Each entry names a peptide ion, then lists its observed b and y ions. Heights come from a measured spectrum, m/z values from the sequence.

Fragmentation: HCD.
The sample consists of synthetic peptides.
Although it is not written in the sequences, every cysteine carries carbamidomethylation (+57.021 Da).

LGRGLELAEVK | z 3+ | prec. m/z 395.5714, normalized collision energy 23
147.113 111 y1
164.111 2 b3(2+)
171.113 16 b2
192.621 1 b4(2+)
223.634 65 y4(2+)
246.181 391 y2
249.163 35 b5(2+)
280.176 196 y5(2+)
313.685 315 b6(2+)
327.214 17 b3
344.697 9 y6(2+)
370.227 145 b7(2+)
375.224 148 y3
384.235 87 b4
405.745 45 b8(2+)
446.261 843 y4
470.267 52 b9(2+)
497.319 190 b5
507.801 35 y9(2+)
519.801 2 b10(2+)
536.311 999 y10(2+)
559.345 533 y5
626.362 670 b6
688.388 102 y6
739.446 88 b7
810.483 30 b8
858.493 2 y8
939.526 22 b9

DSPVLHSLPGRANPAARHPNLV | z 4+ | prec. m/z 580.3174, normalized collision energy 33
118.086 169 y1
203.066 89 b2
231.170 45 y2
399.187 54 b4
442.266 51 y4
458.257 23 y13(3+)
512.271 24 b5
528.302 27 y15(3+)
580.315 999 b11(2+)
580.320 999 y11(2+)
602.999 200 y17(3+)
626.334 72 b18(3+)
640.694 85 y18(3+)
658.685 51 b19(3+)
672.855 52 b13(2+)
673.717 38 y19(3+)
696.700 85 b20(3+)
706.068 127 y20(3+)
734.394 57 b21(3+)
735.408 287 y14(2+)
791.950 77 y15(2+)
835.466 244 y16(2+)
903.995 103 y17(2+)
960.537 52 y18(2+)

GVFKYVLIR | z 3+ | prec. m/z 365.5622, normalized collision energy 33
157.097 78 b2
175.119 393 y1
201.147 7 y3(2+)
288.203 317 y2
304.166 21 b3
396.261 43 y6(2+)
401.287 490 y3
432.261 15 b4
469.795 9 y7(2+)
500.355 326 y4
595.324 103 b5
663.419 999 y5
694.392 22 b6
791.514 80 y6

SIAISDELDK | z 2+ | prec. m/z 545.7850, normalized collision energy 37
147.113 139 y1
201.123 999 b2
262.140 415 y2
272.160 404 b3
375.224 342 y3
504.266 255 y4
619.293 157 y5
706.325 758 y6
819.409 276 y7
890.447 783 y8

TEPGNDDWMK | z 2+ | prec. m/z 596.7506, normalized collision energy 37
147.113 819 y1
231.098 656 b2
278.153 397 y2
464.233 513 y3
481.705 609 y8(2+)
579.260 317 y4
694.286 184 y5
808.329 243 y6
865.351 999 y7
962.404 759 y8

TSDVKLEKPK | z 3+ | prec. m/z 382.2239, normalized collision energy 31
147.113 269 y1
189.087 215 b2
244.166 612 y2
304.114 99 b3
371.745 523 y6(2+)
372.261 283 y3
421.279 559 y7(2+)
478.792 430 y8(2+)
501.303 271 y4
522.308 999 y9(2+)
614.387 713 y5
742.482 343 y6

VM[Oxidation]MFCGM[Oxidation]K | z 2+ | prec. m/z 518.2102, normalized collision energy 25
147.113 56 y1
247.111 413 b2
294.148 18 y2
351.170 65 y3
378.152 70 b3
395.158 16 y6(2+)
468.676 317 y7(2+)
511.200 129 y4
525.220 22 b4
658.269 255 y5
789.309 999 y6
936.345 193 y7

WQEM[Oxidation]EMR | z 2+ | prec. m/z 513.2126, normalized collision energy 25
315.145 300 b2
444.188 63 b3
582.237 234 y4
711.280 999 y5
839.339 281 y6

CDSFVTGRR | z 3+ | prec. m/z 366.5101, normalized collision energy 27
175.119 256 y1
245.148 190 y4(2+)
276.065 41 b2
294.682 460 y5(2+)
368.217 337 y6(2+)
411.733 999 y7(2+)
469.246 635 y8(2+)
489.289 46 y4

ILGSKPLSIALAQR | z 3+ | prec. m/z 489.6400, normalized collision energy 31
175.119 83 y1
227.175 116 b2
303.178 36 y2
374.215 178 y3
484.798 73 y9(2+)
487.299 176 y4
548.846 51 y10(2+)
558.336 288 y5
620.872 267 y12(2+)
671.420 77 y6
677.414 160 y13(2+)
758.452 182 y7
796.493 51 b8
871.536 83 y8
909.577 26 b9
968.589 999 y9
980.614 25 b10

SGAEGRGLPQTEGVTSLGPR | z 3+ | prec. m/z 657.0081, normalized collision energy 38
145.061 234 b2
175.119 157 y1
216.098 128 b3
272.172 73 y2
329.193 243 y3
364.688 32 b8(2+)
413.214 96 b9(2+)
442.277 142 y4
477.244 35 b10(2+)
527.767 32 b11(2+)
529.309 276 y5
558.263 62 b6
615.284 192 b7
630.357 721 y6
728.369 999 b8
786.447 879 y8
812.942 46 y16(2+)
877.463 81 y17(2+)
912.982 40 y18(2+)
915.489 413 y9
953.480 201 b10
1016.537 435 y10
1054.528 57 b11
1144.596 59 y11
1183.570 45 b12
1240.592 45 b13

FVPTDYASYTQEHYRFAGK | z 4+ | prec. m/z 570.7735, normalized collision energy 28
147.113 80 y1
247.144 186 b2
412.876 20 y10(3+)
467.230 35 y11(3+)
496.241 82 y12(3+)
504.257 141 y8(2+)
560.271 34 b5
568.286 90 y9(2+)
618.810 226 y10(2+)
678.650 999 y17(3+)
700.341 158 y11(2+)
723.335 32 b6
741.404 46 y6
743.857 344 y12(2+)
779.376 159 y13(2+)
860.908 146 y14(2+)
878.463 65 y7
918.421 349 y15(2+)
968.945 305 y16(2+)

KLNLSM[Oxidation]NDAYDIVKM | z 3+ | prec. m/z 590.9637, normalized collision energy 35
150.058 204 y1
242.186 103 b2
278.153 999 y2
278.676 15 b5(2+)
356.229 158 b3
377.222 373 y3
384.702 40 y6(2+)
409.215 21 b7(2+)
466.729 241 b8(2+)
469.313 302 b4
490.306 179 y4
502.247 22 b9(2+)
556.345 154 b5
605.333 470 y5
703.381 185 b6
768.396 358 y6
817.424 91 b7
839.433 187 y7
932.451 240 b8
954.460 54 y8
1003.488 133 b9
1068.503 41 y9
1281.578 63 b11

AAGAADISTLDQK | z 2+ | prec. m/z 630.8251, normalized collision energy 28
143.081 347 b2
147.113 134 y1
200.103 687 b3
271.140 632 b4
275.171 245 y2
342.177 224 b5
390.198 245 y3
457.204 212 b6
495.759 34 y9(2+)
503.282 119 y4
559.788 98 y11(2+)
570.288 146 b7
595.307 141 y12(2+)
604.330 228 y5
657.320 37 b8
691.362 999 y6
804.446 428 y7
919.473 767 y8
986.479 31 b11
990.510 882 y9
1061.547 118 y10
1118.569 393 y11